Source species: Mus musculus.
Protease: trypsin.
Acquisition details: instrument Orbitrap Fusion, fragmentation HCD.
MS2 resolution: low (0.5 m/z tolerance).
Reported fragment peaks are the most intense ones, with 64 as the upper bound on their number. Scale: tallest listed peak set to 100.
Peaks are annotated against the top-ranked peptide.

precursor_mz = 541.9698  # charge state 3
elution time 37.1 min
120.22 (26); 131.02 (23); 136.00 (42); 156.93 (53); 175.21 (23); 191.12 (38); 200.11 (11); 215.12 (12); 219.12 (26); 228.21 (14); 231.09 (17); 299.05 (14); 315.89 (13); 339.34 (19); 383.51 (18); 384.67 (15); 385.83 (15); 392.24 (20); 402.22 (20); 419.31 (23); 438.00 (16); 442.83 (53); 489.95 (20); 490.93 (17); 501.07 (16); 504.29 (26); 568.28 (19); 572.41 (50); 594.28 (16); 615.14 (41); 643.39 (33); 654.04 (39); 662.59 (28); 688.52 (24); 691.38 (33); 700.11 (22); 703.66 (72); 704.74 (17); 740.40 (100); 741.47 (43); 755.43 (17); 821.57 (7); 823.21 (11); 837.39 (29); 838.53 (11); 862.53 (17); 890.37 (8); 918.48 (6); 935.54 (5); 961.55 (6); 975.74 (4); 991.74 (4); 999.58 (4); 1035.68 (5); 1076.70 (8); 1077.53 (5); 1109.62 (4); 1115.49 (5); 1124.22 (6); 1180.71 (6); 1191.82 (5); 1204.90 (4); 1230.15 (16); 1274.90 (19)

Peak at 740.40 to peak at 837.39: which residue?
The interval measures 96.99 and matches proline (P), residue mass 97.05.

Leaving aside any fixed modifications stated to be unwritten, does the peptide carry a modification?
None to report.

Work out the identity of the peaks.
175.21 = y1 +R, 402.22 = y3 +VQ, 572.41 = y5 +AV, 643.39 = y6 +A, 740.40 = y7 +P, 837.39 = y8 +P, 419.31 = y8^2+, 1035.68 = y10 +TP, 1191.82 = y11 +R, 654.04 = y12^2+ +D, 703.66 = y13^2+ +V, 219.12 = b2 +AF, 442.83 = b8^2+, 191.12 = a2, 120.22 = F immonium, 741.47 = y7 iso1, 838.53 = y8 iso1

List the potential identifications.
* AFVDRTPPPAAVVQR | very strong